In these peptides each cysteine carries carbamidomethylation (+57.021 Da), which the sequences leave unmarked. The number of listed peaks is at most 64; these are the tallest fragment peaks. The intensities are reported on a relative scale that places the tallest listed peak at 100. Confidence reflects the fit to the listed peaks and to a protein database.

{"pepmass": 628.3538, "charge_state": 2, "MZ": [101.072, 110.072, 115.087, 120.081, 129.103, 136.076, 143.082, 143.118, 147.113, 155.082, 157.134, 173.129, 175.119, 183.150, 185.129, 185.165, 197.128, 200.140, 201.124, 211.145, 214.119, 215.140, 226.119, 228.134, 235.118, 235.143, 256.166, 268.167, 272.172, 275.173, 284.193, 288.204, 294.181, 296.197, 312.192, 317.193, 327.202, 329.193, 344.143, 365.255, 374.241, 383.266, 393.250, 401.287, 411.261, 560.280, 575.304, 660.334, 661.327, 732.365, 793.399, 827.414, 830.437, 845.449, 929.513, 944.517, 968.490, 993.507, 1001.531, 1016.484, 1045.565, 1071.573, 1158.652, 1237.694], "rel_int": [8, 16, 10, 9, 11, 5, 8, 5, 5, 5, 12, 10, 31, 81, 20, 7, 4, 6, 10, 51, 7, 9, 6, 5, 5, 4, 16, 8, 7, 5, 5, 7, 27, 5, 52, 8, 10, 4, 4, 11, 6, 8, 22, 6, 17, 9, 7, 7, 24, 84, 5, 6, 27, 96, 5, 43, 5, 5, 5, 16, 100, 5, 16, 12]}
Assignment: IAAAVGINGDVAGK (probable, 90%)
PTMs: none | Formula: C54H94N16O18 | Theoretical neutral mass: 1254.6932 Da | Backbone bonds with an ion: 8 of 13 | Protein match: GMP reductase (guaB3, A0ABY3ZAC7) | Location: 217-230 | Measured neutral mass: 1254.693 Da
Identified fragments:
* 129.103 = y1-18
* 147.113 = y1
* 157.134 = a2
* 185.129 = b2
* 256.166 = b3
* 275.173 = y3
* 327.202 = b4
* 374.241 = y4
* 660.334 = y7
* 830.437 = y9
* 929.513 = y10
* 1071.573 = y12
Probable second peptide in the scan: PLTVIATNEAAR, 2+, precursor 628.35. Ions: y1 175.119, b2 211.145, b3 312.192, y3 317.193, b4 411.261, y5 560.280, y6 661.327, y7 732.365, y8 845.449, y9 944.517, y10 1045.565, y11 1158.652

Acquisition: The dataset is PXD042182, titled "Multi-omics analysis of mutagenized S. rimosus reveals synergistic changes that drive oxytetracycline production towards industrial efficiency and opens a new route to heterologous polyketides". The biological material was derived from Streptomyces rimosus subsp. rimosus. Digest: trypsin. Measured on Q Exactive HF. The peak lists were processed by MaxQuant, which moves fragments of known charge to their 1+ m/z.